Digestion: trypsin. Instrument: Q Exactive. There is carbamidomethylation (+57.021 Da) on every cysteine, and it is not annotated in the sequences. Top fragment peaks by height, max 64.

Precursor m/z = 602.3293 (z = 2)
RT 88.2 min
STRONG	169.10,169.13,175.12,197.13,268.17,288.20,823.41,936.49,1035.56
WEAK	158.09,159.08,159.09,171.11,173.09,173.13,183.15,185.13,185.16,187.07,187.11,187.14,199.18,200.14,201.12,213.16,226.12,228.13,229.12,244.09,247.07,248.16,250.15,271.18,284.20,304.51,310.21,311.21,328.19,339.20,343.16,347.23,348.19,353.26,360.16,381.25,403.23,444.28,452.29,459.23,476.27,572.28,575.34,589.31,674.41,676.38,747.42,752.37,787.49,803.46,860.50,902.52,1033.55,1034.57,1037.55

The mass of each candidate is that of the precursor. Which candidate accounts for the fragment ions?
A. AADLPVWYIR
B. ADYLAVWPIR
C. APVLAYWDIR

(C)
The b and y ions that match come to 2 for A, 3 for B and 12 for C.

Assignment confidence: 0.99
Peak identities: y1-NH3 at 158.09 | immonium W at 159.09 | b2 at 169.10 | int(PV-CO) at 169.13 | y1 at 175.12 | int(LA) at 185.13 | int(VL-CO) at 185.16 | int(PV) at 197.13 | int(DI-CO) at 201.12 | int(VL) at 213.16 | int(DI) at 229.12 | b3-H2O at 250.15 | b3 at 268.17 | y2-NH3 at 271.18 | int(VLA) at 284.20 | y2 at 288.20 | int(PVL) at 310.21 | int(LAY) at 348.19 | a4 at 353.26 | b4 at 381.25 | y3 at 403.23 | b5 at 452.29 | y4-NH3 at 572.28 | y4 at 589.31 | y5 at 752.37 | y6 at 823.41 | y7 at 936.49 | y8 at 1035.56